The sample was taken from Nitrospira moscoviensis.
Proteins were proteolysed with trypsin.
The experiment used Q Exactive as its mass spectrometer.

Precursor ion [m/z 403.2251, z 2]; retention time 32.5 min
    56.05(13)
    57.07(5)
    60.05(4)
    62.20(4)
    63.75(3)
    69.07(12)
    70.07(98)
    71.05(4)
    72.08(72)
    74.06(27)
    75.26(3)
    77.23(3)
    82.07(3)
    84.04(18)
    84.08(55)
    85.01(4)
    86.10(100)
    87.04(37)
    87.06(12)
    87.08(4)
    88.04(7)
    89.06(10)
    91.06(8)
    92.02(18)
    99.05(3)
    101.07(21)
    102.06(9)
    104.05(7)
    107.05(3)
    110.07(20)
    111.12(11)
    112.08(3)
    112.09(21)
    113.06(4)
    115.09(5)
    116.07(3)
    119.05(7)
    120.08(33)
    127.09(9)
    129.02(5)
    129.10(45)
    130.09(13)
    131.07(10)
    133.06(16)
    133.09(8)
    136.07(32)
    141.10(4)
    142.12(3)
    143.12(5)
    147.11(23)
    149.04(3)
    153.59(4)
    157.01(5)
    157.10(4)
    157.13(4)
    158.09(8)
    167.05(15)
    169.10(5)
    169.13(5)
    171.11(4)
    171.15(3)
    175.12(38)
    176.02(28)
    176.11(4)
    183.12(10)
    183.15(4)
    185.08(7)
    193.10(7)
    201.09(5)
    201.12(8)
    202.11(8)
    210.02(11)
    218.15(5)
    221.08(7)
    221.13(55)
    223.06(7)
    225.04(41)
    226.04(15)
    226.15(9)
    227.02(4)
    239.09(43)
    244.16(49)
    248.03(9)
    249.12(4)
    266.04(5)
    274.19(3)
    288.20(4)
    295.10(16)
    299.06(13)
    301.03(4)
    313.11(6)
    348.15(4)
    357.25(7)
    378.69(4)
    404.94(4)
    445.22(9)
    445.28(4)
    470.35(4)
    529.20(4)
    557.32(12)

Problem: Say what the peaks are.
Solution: 70.07: immonium P, 74.06: a1+, 84.04: immonium E-H2O, 84.08: immonium K-NH3, 86.10: immonium L/I, 102.06: immonium E, 120.08: immonium F, 129.10: y1-H2O+, 130.09: y1-NH3+, 147.11: y1+, 221.13: a2+, 226.15: y2-H2O+, 244.16: y2+, 249.12: b2+, 348.15: internal FAE, 357.25: y3+, 557.32: y5+

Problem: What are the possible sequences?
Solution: TFAELPK [probable]